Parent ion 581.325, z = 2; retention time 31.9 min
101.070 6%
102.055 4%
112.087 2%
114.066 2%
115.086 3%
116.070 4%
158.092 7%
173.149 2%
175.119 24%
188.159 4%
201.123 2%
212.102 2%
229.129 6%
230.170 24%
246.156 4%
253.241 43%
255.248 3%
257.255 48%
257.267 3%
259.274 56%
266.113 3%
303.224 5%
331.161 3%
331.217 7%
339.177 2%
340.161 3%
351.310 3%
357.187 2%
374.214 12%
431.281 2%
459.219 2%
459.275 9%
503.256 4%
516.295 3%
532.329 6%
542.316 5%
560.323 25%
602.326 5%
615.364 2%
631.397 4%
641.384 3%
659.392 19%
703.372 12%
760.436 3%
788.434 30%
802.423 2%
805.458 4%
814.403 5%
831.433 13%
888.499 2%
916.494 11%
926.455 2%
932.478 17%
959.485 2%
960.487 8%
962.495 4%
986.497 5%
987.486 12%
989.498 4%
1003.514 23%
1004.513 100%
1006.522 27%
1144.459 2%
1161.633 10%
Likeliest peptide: [TMT6plex]-TQTVEQAR
Match confidence: high
Not ruled out: none in contention
Chemical formula: C45[13C]4H85N14[15N]O17
Calculated mass: 1160.6352 Da
Share of listed intensity explained: 38%
Organism: Mytilus galloprovincialis
Neutral mass: 1160.635 Da
Order not fixed by the main ion series: none
Ion assignments:
* 101.070 = imm Q
* 102.055 = imm E
* 112.087 = imm R-NH3
* 158.092 = y1-NH3
* 175.119 = y1
* 229.129 = y2-NH3
* 230.170 = tag ion
* 246.156 = y2
* 303.224 = a1
* 331.217 = b1
* 357.187 = y3-NH3
* 374.214 = y3
* 431.281 = a2
* 459.275 = b2
* 503.256 = y4
* 532.329 = a3
* 542.316 = b3-H2O
* 560.323 = b3
* 602.326 = y5
* 631.397 = a4
* 641.384 = b4-H2O
* 659.392 = b4
* 703.372 = y6
* 760.436 = a5
* 788.434 = b5
* 814.403 = y7-NH3
* 831.433 = y7
* 888.499 = a6
* 916.494 = b6

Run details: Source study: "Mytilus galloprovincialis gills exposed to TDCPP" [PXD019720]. Sample origin: Mytilus galloprovincialis. The sample: run type: fraction series; material: gills; mixed conditions: control, solvent control (acetone) and TDCPP 10 µg/L at 7 and 28 days; extract: high pH reversed-phase peptide fraction; fraction: fraction 1. Peptides were generated by digestion with trypsin. Acquisition was done on LTQ Orbitrap Elite.